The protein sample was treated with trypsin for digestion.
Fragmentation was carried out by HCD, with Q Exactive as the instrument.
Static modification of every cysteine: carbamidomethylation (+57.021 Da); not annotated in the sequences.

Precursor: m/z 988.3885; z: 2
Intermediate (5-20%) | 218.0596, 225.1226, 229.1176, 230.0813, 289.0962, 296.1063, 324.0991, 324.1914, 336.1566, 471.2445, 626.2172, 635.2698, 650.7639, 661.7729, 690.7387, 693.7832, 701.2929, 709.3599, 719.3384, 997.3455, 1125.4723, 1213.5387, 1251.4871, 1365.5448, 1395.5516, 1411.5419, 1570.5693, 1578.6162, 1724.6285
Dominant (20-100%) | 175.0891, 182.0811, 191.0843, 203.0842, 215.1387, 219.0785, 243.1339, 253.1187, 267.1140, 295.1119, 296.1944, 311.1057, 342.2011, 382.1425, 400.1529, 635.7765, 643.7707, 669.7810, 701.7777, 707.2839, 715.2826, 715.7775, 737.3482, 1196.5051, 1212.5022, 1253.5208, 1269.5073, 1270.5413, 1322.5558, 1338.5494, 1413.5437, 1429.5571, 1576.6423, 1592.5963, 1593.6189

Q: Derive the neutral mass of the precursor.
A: 1974.762 Da, i.e. (m/z − 1.00728) × 2.

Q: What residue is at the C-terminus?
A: Y (tyrosine).

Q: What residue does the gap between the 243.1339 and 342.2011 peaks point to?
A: The step is 99.0672; valine (V) has residue mass 99.0684 and matches it.

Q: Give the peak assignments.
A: 182.0811 = y1 | 215.1387 = a2 | 225.1226 = b2-H2O | 243.1339 = b2 | 253.1187 = y2 | 289.0962 = internal CAG | 324.1914 = b3-H2O | 336.1566 = y3-CH4SO | 342.2011 = b3 | 382.1425 = y3-H2O | 400.1529 = y3 | 471.2445 = b4 | 707.2839 = b12++ | 719.3384 = b6-H2O | 737.3482 = b6 | 1125.4723 = b9 | 1196.5051 = b10 | 1253.5208 = b11 | 1395.5516 = b12-H2O | 1413.5437 = b12 | 1570.5693 = y13-CH4SO

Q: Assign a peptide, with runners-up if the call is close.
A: ELVEEHPMCAGCYM[Oxidation]AY
Est. probability: 0.95